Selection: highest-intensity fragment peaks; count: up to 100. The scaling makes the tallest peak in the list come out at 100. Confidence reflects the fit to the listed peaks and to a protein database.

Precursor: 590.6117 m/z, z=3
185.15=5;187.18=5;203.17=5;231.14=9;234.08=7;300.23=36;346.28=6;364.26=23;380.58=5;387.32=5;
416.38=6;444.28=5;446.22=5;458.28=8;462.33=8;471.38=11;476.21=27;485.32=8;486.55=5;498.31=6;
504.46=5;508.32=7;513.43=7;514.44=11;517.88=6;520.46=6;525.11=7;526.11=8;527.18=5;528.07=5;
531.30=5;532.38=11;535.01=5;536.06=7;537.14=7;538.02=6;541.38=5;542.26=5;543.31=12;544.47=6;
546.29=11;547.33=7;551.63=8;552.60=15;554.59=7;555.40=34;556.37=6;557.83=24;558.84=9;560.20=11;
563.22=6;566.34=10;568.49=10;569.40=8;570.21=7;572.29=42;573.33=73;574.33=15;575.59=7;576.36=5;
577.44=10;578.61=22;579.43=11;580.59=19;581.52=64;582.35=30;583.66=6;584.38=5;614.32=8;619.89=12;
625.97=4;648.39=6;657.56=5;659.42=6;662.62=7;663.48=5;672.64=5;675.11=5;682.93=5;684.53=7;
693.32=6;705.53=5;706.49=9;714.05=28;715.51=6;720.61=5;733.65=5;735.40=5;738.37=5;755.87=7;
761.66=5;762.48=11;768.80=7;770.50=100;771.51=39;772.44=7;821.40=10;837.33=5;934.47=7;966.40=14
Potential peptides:
1) TELNQDKPDDAPPDSK | 99%
Mods: none
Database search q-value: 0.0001
Order not fixed by the main ion series: T1-E2, Q5-K7, P8-D10, P13-D14, S15-K16
Ion assignments:
ion	m/z
y2	234.08
y4	446.22
y5	543.31
y6	614.32
y9^2	471.38
y13^2	714.05
y14^2	770.50
b2	231.14
b4	458.28
b10^2	578.61

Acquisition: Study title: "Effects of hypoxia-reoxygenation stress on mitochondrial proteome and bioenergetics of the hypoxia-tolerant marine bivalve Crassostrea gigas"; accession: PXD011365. In terms of species, the sample is from Magallana gigas. Experimental condition: material: gill mitochondria; extract: phosphoprotein-enriched mitochondrial proteins. Enzyme used for proteolysis: trypsin. Fragments were measured at unit resolution, so match them within 0.5 m/z.